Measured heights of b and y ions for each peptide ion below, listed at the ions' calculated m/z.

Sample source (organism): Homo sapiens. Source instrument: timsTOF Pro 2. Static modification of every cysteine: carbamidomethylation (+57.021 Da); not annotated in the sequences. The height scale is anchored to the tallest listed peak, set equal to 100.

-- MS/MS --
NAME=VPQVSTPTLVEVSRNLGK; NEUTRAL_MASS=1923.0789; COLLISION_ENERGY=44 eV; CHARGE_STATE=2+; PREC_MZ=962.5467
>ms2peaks
1599.906 = 80 [y15] | 1493.832 = 50 [b14] | 1413.806 = 42 [y13] | 1312.758 = 16 [y12] | 1022.588 = 63 [b10]
1001.574 = 51 [y9] | 923.520 = 59 [b9] | 902.505 = 28 [y8] | 773.463 = 64 [y7] | 612.335 = 96 [b6]
511.287 = 53 [b5] | 424.255 = 74 [b4] | 325.187 = 100 [b3]

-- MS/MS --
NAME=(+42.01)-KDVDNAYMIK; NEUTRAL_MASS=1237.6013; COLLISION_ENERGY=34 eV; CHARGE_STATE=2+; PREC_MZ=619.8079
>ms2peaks
1068.503 = 93 [y9] | 979.419 = 56 [b8] | 953.476 = 55 [y8] | 854.408 = 54 [y7] | 848.378 = 60 [b7]
739.381 = 100 [y6] | 685.315 = 46 [b6] | 625.338 = 70 [y5] | 614.278 = 60 [b5] | 554.301 = 94 [y4]
500.235 = 51 [b4] | 391.237 = 93 [y3] | 385.208 = 88 [b3] | 286.140 = 68 [b2]

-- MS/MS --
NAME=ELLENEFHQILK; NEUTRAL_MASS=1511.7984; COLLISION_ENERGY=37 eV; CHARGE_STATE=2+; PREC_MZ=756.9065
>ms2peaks
1270.679 = 82 [y10] | 1157.595 = 100 [y9] | 1028.552 = 64 [y8] | 1012.473 = 46 [b8] | 914.509 = 80 [y7]
785.467 = 60 [y6] | 728.346 = 53 [b6] | 638.398 = 74 [y5] | 501.340 = 30 [y4] | 373.281 = 76 [y3]

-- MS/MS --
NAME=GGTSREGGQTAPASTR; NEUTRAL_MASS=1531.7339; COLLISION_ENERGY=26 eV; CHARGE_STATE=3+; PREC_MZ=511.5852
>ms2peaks
1002.460 = 14 [b11] | 931.423 = 10 [b10] | 888.453 = 4 [y9] | 830.375 = 12 [b9] | 709.853 = 9 [y14 2+]
703.373 = 26 [y7] | 702.317 = 9 [b8] | 659.329 = 5 [y13 2+] | 645.295 = 10 [b7] | 602.326 = 21 [y6]
588.274 = 17 [b6] | 585.779 = 11 [b13 2+] | 537.762 = 16 [y11 2+] | 531.289 = 100 [y5] | 501.734 = 10 [b11 2+]
466.215 = 18 [b10 2+] | 459.231 = 9 [b5] | 434.236 = 11 [y4] | 415.691 = 16 [b9 2+] | 363.199 = 14 [y3]
351.662 = 15 [b8 2+] | 276.167 = 9 [y2] | 266.148 = 12 [y5 2+]

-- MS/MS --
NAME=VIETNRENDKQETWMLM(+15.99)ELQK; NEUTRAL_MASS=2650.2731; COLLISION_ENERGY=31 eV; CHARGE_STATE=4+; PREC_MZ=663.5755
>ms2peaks
1324.628 = 42 [y10] | 1195.585 = 43 [y9] | 1189.062 = 70 [b19 2+] | 1094.537 = 84 [y8] | 994.481 = 20 [b16 2+]
956.480 = 97 [b8] | 937.939 = 100 [b15 2+] | 908.458 = 45 [y7] | 872.418 = 85 [b14 2+] | 842.437 = 41 [b7]
777.417 = 65 [y6] | 728.855 = 94 [b12 2+] | 713.394 = 46 [b6] | 664.334 = 48 [b11 2+] | 664.333 = 24 [y5]
600.304 = 92 [b10 2+] | 547.772 = 34 [y8 2+] | 517.298 = 51 [y4] | 443.250 = 66 [b4] | 389.212 = 12 [y6 2+]
388.255 = 63 [y3]

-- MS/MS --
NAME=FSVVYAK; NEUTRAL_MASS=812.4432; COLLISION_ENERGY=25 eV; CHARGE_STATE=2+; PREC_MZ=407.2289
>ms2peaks
666.382 = 72 [y6] | 579.350 = 100 [y5] | 480.282 = 79 [y4] | 381.213 = 54 [y3] | 334.176 = 42 [b3]
218.150 = 34 [y2]

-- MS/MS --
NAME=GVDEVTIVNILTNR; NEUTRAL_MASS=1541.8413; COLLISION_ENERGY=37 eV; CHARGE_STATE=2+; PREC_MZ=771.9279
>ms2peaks
1386.759 = 11 [y12] | 1271.732 = 19 [y11] | 1153.646 = 22 [b11] | 1142.689 = 64 [y10] | 1043.621 = 100 [y9]
1040.562 = 16 [b10] | 942.573 = 34 [y8] | 927.478 = 23 [b9] | 829.489 = 100 [y7] | 813.435 = 24 [b8]
730.421 = 96 [y6] | 714.367 = 22 [b7] | 616.378 = 44 [y5] | 601.283 = 45 [b6] | 503.294 = 95 [y4]
500.235 = 51 [b5] | 401.167 = 50 [b4] | 390.210 = 52 [y3] | 289.162 = 25 [y2] | 272.124 = 36 [b3]

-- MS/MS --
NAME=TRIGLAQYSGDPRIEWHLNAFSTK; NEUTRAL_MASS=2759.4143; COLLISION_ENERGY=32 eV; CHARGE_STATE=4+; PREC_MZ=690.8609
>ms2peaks
1162.585 = 100 [b11] | 1010.997 = 58 [y17 2+] | 922.476 = 78 [b16 2+] | 857.439 = 59 [y14 2+] | 799.926 = 49 [y13 2+]
740.441 = 88 [b7] | 667.341 = 45 [y6] | 612.383 = 49 [b6] | 371.240 = 30 [b3] | 306.695 = 23 [b6 2+]

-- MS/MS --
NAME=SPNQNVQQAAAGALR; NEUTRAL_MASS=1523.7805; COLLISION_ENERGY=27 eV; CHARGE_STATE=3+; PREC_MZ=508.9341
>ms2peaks
1098.601 = 34 [y11] | 896.422 = 41 [b8] | 768.363 = 60 [b7] | 757.432 = 66 [y8] | 719.381 = 47 [y14 2+]
640.305 = 60 [b6] | 629.373 = 50 [y7] | 558.336 = 100 [y6] | 541.237 = 50 [b5] | 487.299 = 23 [y5]
427.194 = 39 [b4] | 416.262 = 84 [y4]

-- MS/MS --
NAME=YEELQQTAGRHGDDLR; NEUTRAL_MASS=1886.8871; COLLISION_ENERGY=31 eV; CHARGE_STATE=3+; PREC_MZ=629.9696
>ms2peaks
862.919 = 26 [y15 2+] | 800.853 = 47 [b14 2+] | 798.398 = 86 [y14 2+] | 733.877 = 31 [y13 2+] | 712.337 = 27 [y6]
677.335 = 43 [y12 2+] | 663.298 = 47 [b5] | 613.305 = 64 [y11 2+] | 549.276 = 31 [y10 2+] | 535.240 = 31 [b4]
498.752 = 100 [y9 2+] | 463.234 = 38 [y8 2+] | 422.156 = 76 [b3] | 403.230 = 37 [y3] | 356.672 = 47 [y6 2+]
293.113 = 42 [b2] | 288.203 = 33 [y2]

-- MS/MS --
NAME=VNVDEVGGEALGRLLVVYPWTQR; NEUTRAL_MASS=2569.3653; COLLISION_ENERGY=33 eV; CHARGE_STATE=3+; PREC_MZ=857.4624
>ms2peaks
1179.134 = 49 [y21 2+] | 1161.641 = 12 [y9] | 1129.600 = 69 [y20 2+] | 1072.087 = 81 [y19 2+] | 1048.557 = 46 [y8]
1007.565 = 66 [y18 2+] | 958.031 = 100 [y17 2+] | 949.489 = 74 [y7] | 942.515 = 48 [b18 2+] | 929.520 = 46 [y16 2+]
901.010 = 11 [y15 2+] | 860.983 = 26 [b17 2+] | 850.421 = 51 [y6] | 836.488 = 61 [y14 2+] | 811.449 = 52 [b16 2+]
800.970 = 64 [y13 2+] | 761.915 = 72 [b15 2+] | 744.428 = 80 [y12 2+] | 713.346 = 83 [b7] | 705.373 = 37 [b14 2+]
687.357 = 49 [y5] | 656.325 = 25 [b6] | 590.305 = 13 [y4] | 557.257 = 55 [b5] | 313.187 = 70 [b3]
214.119 = 34 [b2]

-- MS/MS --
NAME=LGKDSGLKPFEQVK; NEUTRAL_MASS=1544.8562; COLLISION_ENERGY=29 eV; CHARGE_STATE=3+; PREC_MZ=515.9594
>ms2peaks
1247.663 = 17 [y11] | 1132.636 = 38 [y10] | 1045.604 = 21 [y9] | 988.583 = 9 [y8] | 896.520 = 24 [b9]
875.499 = 18 [y7] | 799.467 = 25 [b8] | 747.404 = 100 [y6] | 716.893 = 28 [y13 2+] | 700.383 = 22 [b13 2+]
688.383 = 31 [y12 2+] | 671.372 = 16 [b7] | 650.848 = 15 [b12 2+] | 650.351 = 32 [y5] | 624.335 = 40 [y11 2+]
586.819 = 39 [b11 2+] | 566.822 = 39 [y10 2+] | 558.288 = 25 [b6] | 523.306 = 4 [y9 2+] | 503.282 = 33 [y4]
501.267 = 18 [b5] | 448.764 = 34 [b9 2+] | 438.253 = 31 [y7 2+] | 414.235 = 22 [b4] | 374.240 = 43 [y3]
374.205 = 41 [y6 2+] | 299.208 = 18 [b3] | 246.181 = 21 [y2]